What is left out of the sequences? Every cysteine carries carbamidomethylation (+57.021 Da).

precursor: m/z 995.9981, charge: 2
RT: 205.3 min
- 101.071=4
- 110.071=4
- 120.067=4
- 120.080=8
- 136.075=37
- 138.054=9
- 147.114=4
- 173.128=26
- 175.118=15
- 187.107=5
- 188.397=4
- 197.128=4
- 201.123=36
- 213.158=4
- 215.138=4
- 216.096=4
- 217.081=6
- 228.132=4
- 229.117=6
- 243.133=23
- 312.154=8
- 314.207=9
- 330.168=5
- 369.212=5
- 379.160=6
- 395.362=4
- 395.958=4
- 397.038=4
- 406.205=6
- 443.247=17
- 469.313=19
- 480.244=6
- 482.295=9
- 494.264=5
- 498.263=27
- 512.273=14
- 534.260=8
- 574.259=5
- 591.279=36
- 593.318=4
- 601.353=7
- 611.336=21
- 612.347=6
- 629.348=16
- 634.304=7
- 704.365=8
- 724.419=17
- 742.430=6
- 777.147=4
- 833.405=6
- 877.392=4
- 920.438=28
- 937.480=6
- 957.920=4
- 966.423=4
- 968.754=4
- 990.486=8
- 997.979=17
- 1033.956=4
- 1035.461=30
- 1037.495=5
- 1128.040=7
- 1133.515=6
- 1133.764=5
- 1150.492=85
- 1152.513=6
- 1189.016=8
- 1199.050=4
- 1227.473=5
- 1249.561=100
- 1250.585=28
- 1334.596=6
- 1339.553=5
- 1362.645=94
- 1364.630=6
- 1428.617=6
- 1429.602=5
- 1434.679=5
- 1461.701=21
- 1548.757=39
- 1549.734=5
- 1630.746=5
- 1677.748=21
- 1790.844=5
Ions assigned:
ion	m/z
y1 +R	175.118
y4 +GSS	406.205
y6 +GA	534.260
y7 +G	591.279
y8 +L	704.365
y9 +E	833.405
y10 +S	920.438
y11 +D	1035.461
y12 +D	1150.492
y13 +V	1249.561
y14 +L	1362.645
y15 +V	1461.701
y16 +S	1548.757
y18 +LE	1790.844
b2 +TV	201.123
b3 +L	314.207
b4 +E	443.247
b6 +SV	629.348
b7 +L	742.430
y7-NH3	574.259
b5-H2O	512.273
b6-H2O	611.336
b7-H2O	724.419
a2	173.128
a6	601.353
SV internal	187.107
VL internal	213.158
LE-CO internal	215.138
AGS internal	216.096
ES internal	217.081
LGG internal	228.132
LE internal	243.133
Leading candidate: TVLESVLVDDSELGGAGSSR
Confidence: near certain, 99%
Chemical formula: C82H139N23O34
Monoisotopic mass: 1989.9855 Da
Precursor error: -1.9 ppm
Explained intensity: 64%
Backbone bonds with an ion: 15 of 19
From protein: Prostaglandin D2 receptor 2 (PTGDR2, Q9Y5Y4)
Species: Homo sapiens
Order not shown by the fragments: T1-V2, G15-A16, G17-S19

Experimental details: The sample derives from Homo sapiens. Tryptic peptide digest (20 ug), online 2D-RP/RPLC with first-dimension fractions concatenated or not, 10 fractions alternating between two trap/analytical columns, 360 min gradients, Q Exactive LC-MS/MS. The sample: fraction: 03. For digestion, trypsin was used. Spectra were acquired by HCD fragmentation.